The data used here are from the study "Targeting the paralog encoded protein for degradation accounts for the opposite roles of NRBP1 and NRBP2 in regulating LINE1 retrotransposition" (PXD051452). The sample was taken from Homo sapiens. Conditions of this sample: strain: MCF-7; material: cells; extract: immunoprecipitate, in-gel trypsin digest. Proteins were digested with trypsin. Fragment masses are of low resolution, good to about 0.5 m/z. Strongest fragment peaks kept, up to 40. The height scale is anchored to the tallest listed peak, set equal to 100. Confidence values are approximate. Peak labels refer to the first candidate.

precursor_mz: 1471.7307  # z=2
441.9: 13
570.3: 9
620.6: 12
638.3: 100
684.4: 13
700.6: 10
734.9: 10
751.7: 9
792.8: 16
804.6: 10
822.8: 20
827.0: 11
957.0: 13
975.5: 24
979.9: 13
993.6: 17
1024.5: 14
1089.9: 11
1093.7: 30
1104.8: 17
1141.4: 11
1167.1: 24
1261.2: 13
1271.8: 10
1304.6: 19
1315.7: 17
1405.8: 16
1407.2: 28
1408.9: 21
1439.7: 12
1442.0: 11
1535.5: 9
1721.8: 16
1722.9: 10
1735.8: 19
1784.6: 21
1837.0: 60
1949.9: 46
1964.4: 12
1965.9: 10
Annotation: 638.3: y6+; 751.7: y7+ +I; 822.8: y8+ +A; 1093.7: y11+ +DGV; 1721.8: y17+; 1837.0: y18+ +D; 1949.9: y19+ +I; 993.6: b9+; 1535.5: b14+; 804.6: y8-H2O+; 975.5: b9-H2O+; 1722.9: y17+ M+1
Proposed peptide: M(ox)TEFGNLALIDQDAGQEDGVAIPLPGVR (prob. 0.90)
Modified residues: oxidation on M1 | Chemical formula: C127H204N34O44S | Calculated monoisotopic mass: 2941.4491 Da | Precursor mass error: -0.8 ppm | Organism: Homo sapiens | Precursor neutral mass: 2941.447 Da | Stretches of unproven order: M1-L9, Q12-A14, G15-E17, D18-V20, P23-R28